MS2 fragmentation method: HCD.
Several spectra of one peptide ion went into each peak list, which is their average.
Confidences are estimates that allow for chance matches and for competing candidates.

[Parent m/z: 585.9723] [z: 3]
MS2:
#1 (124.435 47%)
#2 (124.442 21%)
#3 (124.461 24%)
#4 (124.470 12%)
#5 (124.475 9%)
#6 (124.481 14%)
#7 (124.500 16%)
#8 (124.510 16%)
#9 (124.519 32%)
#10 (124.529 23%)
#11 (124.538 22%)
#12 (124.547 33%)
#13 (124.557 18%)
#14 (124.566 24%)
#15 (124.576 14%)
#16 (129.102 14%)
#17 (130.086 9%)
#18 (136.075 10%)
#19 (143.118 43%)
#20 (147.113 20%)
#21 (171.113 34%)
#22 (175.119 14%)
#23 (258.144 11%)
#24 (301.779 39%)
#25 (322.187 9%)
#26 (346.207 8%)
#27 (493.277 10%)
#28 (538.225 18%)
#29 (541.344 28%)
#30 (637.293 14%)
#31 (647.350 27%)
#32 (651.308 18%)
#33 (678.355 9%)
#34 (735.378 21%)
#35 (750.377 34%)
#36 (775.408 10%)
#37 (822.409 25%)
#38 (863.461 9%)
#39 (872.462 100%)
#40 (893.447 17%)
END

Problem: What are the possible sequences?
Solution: VN[Deamidated]GHEVLIASGGQFAQK (0.99)

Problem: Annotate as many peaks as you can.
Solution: 750.377 = b7, 822.409 = y8, 735.378 = y7, 147.113 = y1, 538.225 = b5, 893.447 = y9, 637.293 = b6, 129.102 = y1-18, 258.144 = y2-17, 493.277 = y4, 130.086 = y1-17, 863.461 = b8, 678.355 = y6, 346.207 = y3

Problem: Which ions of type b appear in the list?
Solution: b5, b6, b7 and b8.

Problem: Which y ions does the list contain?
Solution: y1, y3, y4, y6, y7, y8 and y9.

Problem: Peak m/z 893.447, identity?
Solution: The ion y9 gives the peak at m/z 893.447; it corresponds to the last 9 residues (ASGGQFAQK), charge 1+.